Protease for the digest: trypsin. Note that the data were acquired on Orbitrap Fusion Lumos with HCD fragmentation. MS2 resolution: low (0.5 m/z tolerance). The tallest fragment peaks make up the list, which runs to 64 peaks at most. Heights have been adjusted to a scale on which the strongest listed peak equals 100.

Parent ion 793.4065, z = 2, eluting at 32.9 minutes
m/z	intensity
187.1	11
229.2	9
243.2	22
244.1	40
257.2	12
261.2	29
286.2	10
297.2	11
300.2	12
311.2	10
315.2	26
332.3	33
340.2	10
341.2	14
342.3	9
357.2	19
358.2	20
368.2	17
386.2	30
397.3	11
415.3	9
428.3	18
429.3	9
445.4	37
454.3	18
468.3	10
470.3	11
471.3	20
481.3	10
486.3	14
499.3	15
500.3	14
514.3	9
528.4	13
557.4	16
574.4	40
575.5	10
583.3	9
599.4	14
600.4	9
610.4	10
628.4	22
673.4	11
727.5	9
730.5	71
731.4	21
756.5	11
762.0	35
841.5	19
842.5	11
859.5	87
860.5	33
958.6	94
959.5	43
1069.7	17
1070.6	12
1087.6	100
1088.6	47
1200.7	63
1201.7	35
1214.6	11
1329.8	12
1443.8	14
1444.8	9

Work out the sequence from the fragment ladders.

The precursor's neutral mass is 1584.798 Da, given m/z 793.4065 and charge 2+.

Start at 19.018 (water plus a proton) and follow the y series from the C-terminus:
y2 261.2: +242.2 = a gap consistent with E + L/I, or K/Q + N
y3 332.3: +71.1 = A
y4 445.4: +113.1 = L/I
y5 574.4: +129.0 = E
y6 673.4: +99.0 = V
y7 730.5: +57.1 = G
y8 859.5: +129.0 = E
y9 958.6: +99.1 = V
y10 1087.6: +129.0 = E
y11 1200.7: +113.1 = L/I
y12 1329.8: +129.1 = E
y(n) 1443.8: +114.0 = a mass that would fit N, or G + G
Whole peptide (MH+) minus the last y ion: 142.0 = a mass that would fit A + A

Start at 1.007 (a proton) and follow the b series from the N-terminus:
b(n) 257.2: +256.2 = a mass that would fit K/Q + K/Q
b(n) 386.2: +129.0 = E
b(n) 499.3: +113.1 = L/I
b(n) 628.4: +129.1 = E
b(n) 727.5: +99.1 = V

Combined: <142.0><114.0>ELEVEGVELA<242.2>. These steps give only the mass of each gap. Mass does not tell L from I, so L stands for either.

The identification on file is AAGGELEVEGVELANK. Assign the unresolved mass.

142.0 Da is AA, whose residues add up to 142.074.
114.0 Da is GG, whose residues add up to 114.043.
242.2 Da is NK, whose residues add up to 242.138.
The whole peptide comes to 1584.800 Da, against 1584.798 measured.

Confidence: 99%
Identified fragments: 261.2 (y2 +NK), 332.3 (y3 +A), 445.4 (y4 +L), 574.4 (y5 +E), 673.4 (y6 +V), 730.5 (y7 +G), 859.5 (y8 +E), 958.6 (y9 +V), 1087.6 (y10 +E), 1200.7 (y11 +L), 1329.8 (y12 +E), 1443.8 (y14 +GG), 257.2 (b4), 386.2 (b5 +E), 499.3 (b6 +L), 628.4 (b7 +E), 727.5 (b8 +V), 243.2 (y2-H2O), 244.1 (y2-NH3), 315.2 (y3-NH3), 428.3 (y4-NH3), 557.4 (y5-NH3), 841.5 (y8-H2O), 1069.7 (y10-H2O), 368.2 (b5-H2O), 481.3 (b6-H2O), 610.4 (b7-H2O), 229.2 (a4), 358.2 (a5), 471.3 (a6), 575.5 (y5 13C), 731.4 (y7 13C), 860.5 (y8 13C), 959.5 (y9 13C), 1088.6 (y10 13C), 1201.7 (y11 13C), 1444.8 (y14 13C)